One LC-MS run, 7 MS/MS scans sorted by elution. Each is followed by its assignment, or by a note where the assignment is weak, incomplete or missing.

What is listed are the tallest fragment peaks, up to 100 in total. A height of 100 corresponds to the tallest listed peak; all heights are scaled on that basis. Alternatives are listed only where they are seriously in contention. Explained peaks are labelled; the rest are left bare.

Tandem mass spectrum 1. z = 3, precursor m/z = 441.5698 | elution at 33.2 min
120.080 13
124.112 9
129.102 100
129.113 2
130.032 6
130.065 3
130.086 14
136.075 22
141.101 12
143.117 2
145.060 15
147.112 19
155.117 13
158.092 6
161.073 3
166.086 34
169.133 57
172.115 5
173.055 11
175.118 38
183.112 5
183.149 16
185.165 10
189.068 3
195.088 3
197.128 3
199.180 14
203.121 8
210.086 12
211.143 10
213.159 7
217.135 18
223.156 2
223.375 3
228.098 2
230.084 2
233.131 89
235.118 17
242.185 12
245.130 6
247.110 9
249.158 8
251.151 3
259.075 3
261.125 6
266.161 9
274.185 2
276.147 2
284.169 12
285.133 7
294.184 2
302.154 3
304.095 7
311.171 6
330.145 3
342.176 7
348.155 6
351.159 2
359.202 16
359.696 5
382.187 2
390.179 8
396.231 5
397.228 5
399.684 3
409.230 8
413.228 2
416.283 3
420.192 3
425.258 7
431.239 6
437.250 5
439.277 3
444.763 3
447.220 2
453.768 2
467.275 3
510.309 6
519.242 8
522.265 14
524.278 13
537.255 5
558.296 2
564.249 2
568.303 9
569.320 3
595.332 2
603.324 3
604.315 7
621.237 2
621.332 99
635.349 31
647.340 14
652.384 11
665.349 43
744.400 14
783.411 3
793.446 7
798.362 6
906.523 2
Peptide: unknown

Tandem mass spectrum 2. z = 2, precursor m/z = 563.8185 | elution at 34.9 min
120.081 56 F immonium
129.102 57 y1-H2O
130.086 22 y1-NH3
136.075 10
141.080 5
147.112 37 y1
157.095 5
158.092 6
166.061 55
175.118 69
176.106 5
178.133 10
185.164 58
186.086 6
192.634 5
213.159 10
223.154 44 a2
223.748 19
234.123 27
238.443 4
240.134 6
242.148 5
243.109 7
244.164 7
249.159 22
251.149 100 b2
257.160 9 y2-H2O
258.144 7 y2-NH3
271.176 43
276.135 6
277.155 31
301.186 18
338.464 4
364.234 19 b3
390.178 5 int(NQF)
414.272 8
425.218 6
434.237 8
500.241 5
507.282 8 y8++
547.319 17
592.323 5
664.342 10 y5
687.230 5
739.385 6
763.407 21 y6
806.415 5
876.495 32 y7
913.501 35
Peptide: IHLVNQFQK - highly likely
Modified residues: none
Protein match: DNA annealing helicase and endonuclease ZRANB3 (Zranb3, Q6NZP1)
Residues whose order the peaks leave open: N5-Q8

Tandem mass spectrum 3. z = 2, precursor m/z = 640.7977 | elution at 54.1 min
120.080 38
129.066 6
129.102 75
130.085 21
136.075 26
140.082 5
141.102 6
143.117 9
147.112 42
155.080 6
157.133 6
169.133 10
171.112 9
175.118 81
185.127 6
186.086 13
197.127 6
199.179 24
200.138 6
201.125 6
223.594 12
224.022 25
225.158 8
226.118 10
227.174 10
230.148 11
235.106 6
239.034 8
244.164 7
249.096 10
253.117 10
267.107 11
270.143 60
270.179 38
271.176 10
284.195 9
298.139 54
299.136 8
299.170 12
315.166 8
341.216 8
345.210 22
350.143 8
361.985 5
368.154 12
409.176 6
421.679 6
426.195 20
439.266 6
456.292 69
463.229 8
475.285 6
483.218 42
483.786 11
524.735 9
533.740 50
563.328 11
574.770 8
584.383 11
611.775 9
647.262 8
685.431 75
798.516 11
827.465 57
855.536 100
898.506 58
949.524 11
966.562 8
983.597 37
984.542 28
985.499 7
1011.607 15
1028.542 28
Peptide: no confident match

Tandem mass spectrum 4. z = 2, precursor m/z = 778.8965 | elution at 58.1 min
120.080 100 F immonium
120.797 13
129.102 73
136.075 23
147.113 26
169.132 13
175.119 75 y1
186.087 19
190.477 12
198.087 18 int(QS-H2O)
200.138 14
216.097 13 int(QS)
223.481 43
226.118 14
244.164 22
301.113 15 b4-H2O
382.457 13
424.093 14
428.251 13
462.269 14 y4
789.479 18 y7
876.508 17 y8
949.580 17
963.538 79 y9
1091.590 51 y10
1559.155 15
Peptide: SSSGFQSSTLLTSVR - highly likely
Modified residues: none
Protein match: HECT-type E3 ubiquitin transferase (Herc1, E9PZP8)
Residues whose order the peaks leave open: S1-F5, T9-L11, T12-V14

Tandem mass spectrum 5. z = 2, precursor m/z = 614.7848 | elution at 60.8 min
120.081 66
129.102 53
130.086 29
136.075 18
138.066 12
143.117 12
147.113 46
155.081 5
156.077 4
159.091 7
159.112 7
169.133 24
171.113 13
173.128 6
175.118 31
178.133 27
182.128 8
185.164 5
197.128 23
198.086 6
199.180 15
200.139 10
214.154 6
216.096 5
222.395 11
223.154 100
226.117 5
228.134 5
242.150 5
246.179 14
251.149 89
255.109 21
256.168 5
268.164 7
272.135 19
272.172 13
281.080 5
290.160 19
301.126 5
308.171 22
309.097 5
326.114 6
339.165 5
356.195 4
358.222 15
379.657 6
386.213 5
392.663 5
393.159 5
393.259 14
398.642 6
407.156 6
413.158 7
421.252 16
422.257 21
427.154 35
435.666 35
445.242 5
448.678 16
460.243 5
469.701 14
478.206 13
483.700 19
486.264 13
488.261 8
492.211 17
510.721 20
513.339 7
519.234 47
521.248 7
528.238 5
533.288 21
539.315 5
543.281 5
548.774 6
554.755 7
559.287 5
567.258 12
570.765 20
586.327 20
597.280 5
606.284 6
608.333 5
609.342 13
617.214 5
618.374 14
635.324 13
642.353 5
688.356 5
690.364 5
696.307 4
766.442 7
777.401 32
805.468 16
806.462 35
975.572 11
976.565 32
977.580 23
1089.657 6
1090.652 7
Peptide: unassigned

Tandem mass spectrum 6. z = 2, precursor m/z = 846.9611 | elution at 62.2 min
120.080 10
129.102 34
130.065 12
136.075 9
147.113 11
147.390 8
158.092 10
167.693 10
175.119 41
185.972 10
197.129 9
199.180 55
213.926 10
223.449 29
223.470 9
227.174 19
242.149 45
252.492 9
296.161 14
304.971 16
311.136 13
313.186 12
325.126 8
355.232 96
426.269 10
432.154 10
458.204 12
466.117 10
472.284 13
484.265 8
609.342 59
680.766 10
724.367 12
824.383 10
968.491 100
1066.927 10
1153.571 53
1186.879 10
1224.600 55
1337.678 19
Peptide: unknown

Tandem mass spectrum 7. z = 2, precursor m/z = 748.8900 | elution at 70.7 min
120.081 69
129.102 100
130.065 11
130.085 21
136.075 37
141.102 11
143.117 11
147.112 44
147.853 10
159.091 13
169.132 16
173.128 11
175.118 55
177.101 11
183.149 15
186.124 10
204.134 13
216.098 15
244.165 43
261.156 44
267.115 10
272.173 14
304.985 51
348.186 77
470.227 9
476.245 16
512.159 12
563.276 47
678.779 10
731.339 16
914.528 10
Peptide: no confident match

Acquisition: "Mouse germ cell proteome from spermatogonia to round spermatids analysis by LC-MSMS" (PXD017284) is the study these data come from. This one is from Mus musculus. Lysis in urea/thiourea/SDS buffer, DTT reduction, IAM alkylation, trypsin digestion; high-pH reversed-phase fractionation into five fractions; Ultimate 3000 nanoLC with Q Exactive HF data-dependent MS/MS. Conditions of this sample: material: male germ cells; fraction: fraction 5. Proteins were proteolysed with trypsin. Fragmentation was carried out by HCD, with Q Exactive HF as the instrument.